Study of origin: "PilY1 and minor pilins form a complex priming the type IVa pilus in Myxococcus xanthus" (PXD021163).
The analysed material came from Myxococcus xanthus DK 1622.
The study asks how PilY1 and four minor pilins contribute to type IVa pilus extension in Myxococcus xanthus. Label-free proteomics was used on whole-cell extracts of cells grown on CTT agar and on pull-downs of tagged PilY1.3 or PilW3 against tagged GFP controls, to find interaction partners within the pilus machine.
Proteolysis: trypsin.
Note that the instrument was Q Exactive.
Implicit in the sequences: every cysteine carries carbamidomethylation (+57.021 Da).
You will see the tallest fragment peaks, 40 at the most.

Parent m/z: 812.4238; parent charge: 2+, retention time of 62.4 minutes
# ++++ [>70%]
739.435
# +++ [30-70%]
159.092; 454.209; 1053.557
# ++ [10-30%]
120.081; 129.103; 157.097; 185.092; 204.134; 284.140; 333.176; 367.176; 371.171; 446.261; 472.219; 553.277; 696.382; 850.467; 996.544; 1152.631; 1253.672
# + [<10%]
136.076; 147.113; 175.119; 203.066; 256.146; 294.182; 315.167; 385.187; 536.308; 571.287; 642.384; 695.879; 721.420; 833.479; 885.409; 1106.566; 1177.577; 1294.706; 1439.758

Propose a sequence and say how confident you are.
SPWTVGEQPPVLEGK
Estimated confidence: high, 99%

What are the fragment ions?
147.113  y1
204.134  y2
333.176  y3
446.261  y4
642.384  y6
739.435  y7
996.544  y9
1053.557  y10
1152.631  y11
1253.672  y12
1439.758  y13
185.092  b2
371.171  b3
472.219  b4
571.287  b5
885.409  b8
129.103  y1-H2O
315.167  y3-H2O
721.420  y7-H2O
850.467  y8-NH3
454.209  b4-H2O
553.277  b5-H2O
157.097  a2
256.146  int(PW-CO)
284.140  int(PW)
294.182  int(PPV)
367.176  int(PWT-H2O)
385.187  int(PWT)
536.308  int(PPVLE)
159.092  immonium W

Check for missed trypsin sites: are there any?
Missed sites: 0.